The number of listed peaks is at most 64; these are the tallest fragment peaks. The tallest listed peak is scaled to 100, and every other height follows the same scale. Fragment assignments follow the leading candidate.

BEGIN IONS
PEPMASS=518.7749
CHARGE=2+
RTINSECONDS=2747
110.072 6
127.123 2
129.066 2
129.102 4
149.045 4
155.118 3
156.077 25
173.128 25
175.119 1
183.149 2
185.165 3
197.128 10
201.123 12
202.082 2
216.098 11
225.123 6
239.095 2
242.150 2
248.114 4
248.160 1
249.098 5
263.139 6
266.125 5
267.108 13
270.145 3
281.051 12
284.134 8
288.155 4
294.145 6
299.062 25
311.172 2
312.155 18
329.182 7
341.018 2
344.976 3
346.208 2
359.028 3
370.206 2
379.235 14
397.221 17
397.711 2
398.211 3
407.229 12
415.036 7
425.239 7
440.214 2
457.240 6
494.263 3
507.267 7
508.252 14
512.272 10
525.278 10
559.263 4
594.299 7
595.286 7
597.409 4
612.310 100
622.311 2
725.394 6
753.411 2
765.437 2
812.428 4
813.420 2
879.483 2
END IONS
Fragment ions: 156.077 -> y1+ +H, 284.134 -> y2+ +Q, 397.221 -> y3+ +L, 525.278 -> y4+ +Q, 263.139 -> y4++, 612.310 -> y5+ +S, 725.394 -> y6+ +L, 812.428 -> y7+ +S, 225.123 -> b2+ +(-17.03)-QI, 312.155 -> b3+ +S, 425.239 -> b4+ +L, 512.272 -> b5+ +S, 753.411 -> b7+ +QL, 266.125 -> y2-H2O+, 267.108 -> y2-NH3+, 507.267 -> y4-H2O+, 508.252 -> y4-NH3+, 594.299 -> y5-H2O+, 595.286 -> y5-NH3+, 397.711 -> y7-H2O++, 294.145 -> b3-H2O+, 407.229 -> b4-H2O+, 494.263 -> b5-H2O+, 197.128 -> a2+, 173.128 -> int IS-CO, 201.123 -> int IS, 216.098 -> int SQ, 242.150 -> int QL, 270.145 -> int SLS-H2O, 288.155 -> int SLS, 311.172 -> int LSQ-H2O, 329.182 -> int LSQ, 370.206 -> int QLQ, 457.240 -> int SQLQ, 110.072 -> imm(H)
Proposed peptide: (-17.03)-QISLSQLQH
Certainty: confident, 99%
Chemical formula: C45H73N13O15
Precursor mass error: +0.3 ppm
Matched intensity: 76%
Backbone bonds with an ion: 7 of 8
Protein: Disintegrin and metalloproteinase domain-containing protein 21 (ADAM21, Q9UKJ8)
Precursor neutral mass: 1035.535 Da
Stretches of unproven order: Q1-I2

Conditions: Taxonomy: Homo sapiens. Fragmentation mode: HCD.